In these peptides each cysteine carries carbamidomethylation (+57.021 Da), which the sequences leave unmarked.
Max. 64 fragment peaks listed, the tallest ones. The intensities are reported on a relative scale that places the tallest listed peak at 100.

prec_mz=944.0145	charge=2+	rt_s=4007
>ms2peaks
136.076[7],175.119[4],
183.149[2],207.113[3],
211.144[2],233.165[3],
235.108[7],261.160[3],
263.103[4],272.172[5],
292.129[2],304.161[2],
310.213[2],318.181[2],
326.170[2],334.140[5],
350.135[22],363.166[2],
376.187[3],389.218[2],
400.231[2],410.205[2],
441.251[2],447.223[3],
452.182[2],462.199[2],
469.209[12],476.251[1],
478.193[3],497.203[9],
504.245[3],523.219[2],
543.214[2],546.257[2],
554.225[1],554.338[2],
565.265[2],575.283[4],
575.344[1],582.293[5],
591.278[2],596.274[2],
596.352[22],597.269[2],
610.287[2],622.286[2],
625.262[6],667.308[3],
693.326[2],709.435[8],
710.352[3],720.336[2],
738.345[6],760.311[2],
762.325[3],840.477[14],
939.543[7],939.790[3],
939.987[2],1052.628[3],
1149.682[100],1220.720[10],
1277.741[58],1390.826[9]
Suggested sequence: YADFIGAPLVMLPVQPR
Est. probability: 99%
Modifications: none; Elemental formula: C89H139N21O22S; Calculated monoisotopic mass: 1886.0124 Da; Precursor error: +1.1 ppm; Share of listed intensity explained: 86%; Bonds covered: 14 of 16; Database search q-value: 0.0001; Protein match: Slr6012 protein (slr6012, Q6YRT3); Location: 437-453; Species: Synechocystis sp.; Order not fixed by the main ion series: Y1-A2, P13-V14
Ions assigned: 1149.682 [y10], 1277.741 [y12], 350.135 [b3], 596.352 [y5], 840.477 [y7], 469.209 [a4], 1220.720 [y11], 1390.826 [y13], 497.203 [b4], 709.435 [y6], 136.076 [Y immonium], 939.543 [y8], 235.108 [b2], 738.345 [b7], 272.172 [y2], 334.140 [ADF internal], 582.293 [a5], 175.119 [y1], 263.103 [DF internal], 376.187 [DFI internal], 233.165 [FI-CO internal], 667.308 [b6], 710.352 [a7], 1052.628 [y9], 447.223 [ADFI internal], 207.113 [a2], 261.160 [FI internal], 610.287 [b5], 720.336 [b7-H2O], 211.144 [PL internal], 554.338 [PLVML internal], 310.213 [PLV internal], 400.231 [y3], 318.181 [FIG internal], 389.218 [FIGA internal], 183.149 [PL-CO internal], 441.251 [PLVM internal], 575.344 [y10++]

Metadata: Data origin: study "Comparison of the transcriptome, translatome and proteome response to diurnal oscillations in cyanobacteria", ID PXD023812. Sample: Synechocystis sp. PCC 6803 substr. GT-I. Recorded for this sample: strain: PCC 6803 substrain GT-I; material: cells; medium: BG-11; setting: turbidostat photobioreactor, artificial day-night light regime, 7% CO2. enzyme=trypsin. Instrument: Q Exactive HF; fragmentation: HCD.